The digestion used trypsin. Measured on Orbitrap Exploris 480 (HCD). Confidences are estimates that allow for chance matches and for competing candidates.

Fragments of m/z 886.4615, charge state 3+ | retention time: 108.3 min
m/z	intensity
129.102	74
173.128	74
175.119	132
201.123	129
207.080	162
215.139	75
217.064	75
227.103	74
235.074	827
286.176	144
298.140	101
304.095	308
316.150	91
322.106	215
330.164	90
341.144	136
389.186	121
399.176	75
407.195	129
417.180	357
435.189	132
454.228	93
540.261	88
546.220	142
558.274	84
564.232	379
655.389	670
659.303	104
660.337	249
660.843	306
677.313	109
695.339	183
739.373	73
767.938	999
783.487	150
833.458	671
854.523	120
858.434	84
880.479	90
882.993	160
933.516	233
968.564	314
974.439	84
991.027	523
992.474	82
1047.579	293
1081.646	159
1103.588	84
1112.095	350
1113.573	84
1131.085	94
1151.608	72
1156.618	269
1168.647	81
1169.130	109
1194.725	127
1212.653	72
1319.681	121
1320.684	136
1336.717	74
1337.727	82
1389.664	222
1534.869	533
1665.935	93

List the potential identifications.
M[Oxidation]SSIEIDTVMPQDLINAKPAAAAVR
Confidence: 0.99
Also possible: none in contention

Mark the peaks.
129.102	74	unknown
173.128	74	internal SI-CO
175.119	132	y1
201.123	129	internal SI
207.080	162	a2
215.139	75	unknown
217.064	75	b2-H2O
227.103	74	unknown
235.074	827	b2
286.176	144	unknown
298.140	101	internal DTV-H2O
304.095	308	b3-H2O
316.150	91	internal DTV
322.106	215	b3
330.164	90	internal SIE
341.144	136	internal PQD
389.186	121	unknown
399.176	75	unknown
407.195	129	a4
417.180	357	b4-H2O
435.189	132	b4
454.228	93	internal PQDL
540.261	88	unknown
546.220	142	b5-H2O
558.274	84	unknown
564.232	379	b5
655.389	670	y7
659.303	104	b6-H2O
660.337	249	unknown
660.843	306	unknown
677.313	109	b6
695.339	183	unknown
739.373	73	unknown
767.938	999	y15^2+
783.487	150	y8
833.458	671	y16^2+
854.523	120	y9
858.434	84	unknown
880.479	90	unknown
882.993	160	y17^2+
933.516	233	y18^2+
968.564	314	y10
974.439	84	b9-H2O
991.027	523	y19^2+
992.474	82	unknown
1047.579	293	y20^2+
1081.646	159	y11
1103.588	84	y21-NH3^2+
1112.095	350	y21^2+
1113.573	84	unknown
1131.085	94	unknown
1151.608	72	unknown
1156.618	269	unknown
1168.647	81	y22^2+
1169.130	109	unknown
1194.725	127	y12
1212.653	72	unknown
1319.681	121	unknown
1320.684	136	unknown
1336.717	74	unknown
1337.727	82	unknown
1389.664	222	unknown
1534.869	533	y15
1665.935	93	unknown

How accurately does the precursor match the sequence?
Referenced to the computed m/z of 886.4594, the error is +2.3 ppm.

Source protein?
DNA-directed RNA polymerase subunit beta (rpoB, Q1MIE9, Rhizobium johnstonii), residues 489 to 513; it is shared, with other genes numbering 1.

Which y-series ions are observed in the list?
y1, y7, y8, y9, y10, y11, y12, y15, y16, y17, y18, y19, y20, y21 and y22.